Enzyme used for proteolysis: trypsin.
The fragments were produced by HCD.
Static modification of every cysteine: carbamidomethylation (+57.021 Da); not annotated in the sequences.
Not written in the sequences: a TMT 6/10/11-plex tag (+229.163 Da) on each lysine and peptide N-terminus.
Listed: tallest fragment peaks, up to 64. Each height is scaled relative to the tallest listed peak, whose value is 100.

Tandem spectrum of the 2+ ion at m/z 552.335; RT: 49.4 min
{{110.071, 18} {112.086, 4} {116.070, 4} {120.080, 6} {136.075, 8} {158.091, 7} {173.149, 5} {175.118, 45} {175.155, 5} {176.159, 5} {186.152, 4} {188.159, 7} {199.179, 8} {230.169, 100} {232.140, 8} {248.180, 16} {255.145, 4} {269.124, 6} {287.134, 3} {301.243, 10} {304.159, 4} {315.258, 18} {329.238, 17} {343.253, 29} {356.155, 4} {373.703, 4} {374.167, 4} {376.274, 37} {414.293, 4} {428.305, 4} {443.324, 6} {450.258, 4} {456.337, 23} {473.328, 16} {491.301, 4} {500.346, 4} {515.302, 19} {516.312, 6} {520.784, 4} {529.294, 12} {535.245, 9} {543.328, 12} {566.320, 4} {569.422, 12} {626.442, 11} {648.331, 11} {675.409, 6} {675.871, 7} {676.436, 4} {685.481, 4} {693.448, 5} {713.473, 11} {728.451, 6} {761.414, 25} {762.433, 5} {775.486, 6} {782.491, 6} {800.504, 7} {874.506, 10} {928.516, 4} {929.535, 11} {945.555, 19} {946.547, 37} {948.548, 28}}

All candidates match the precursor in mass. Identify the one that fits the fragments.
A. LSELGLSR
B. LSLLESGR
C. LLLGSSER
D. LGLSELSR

LLLGSSER, candidate C.

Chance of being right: 0.99
Annotated peaks: [(175.118, "y1"), (304.159, "y2"), (535.245, "y5"), (648.331, "y6"), (761.414, "y7"), (343.253, "b1"), (456.337, "b2"), (569.422, "b3"), (626.442, "b4"), (713.473, "b5"), (800.504, "b6"), (158.091, "y1-NH3"), (287.134, "y2-NH3"), (374.167, "y3-NH3"), (782.491, "b6-H2O"), (315.258, "a1"), (685.481, "a5"), (543.328, "precursor-H2O++"), (112.086, "immonium R-NH3"), (230.169, "cleaved tag")]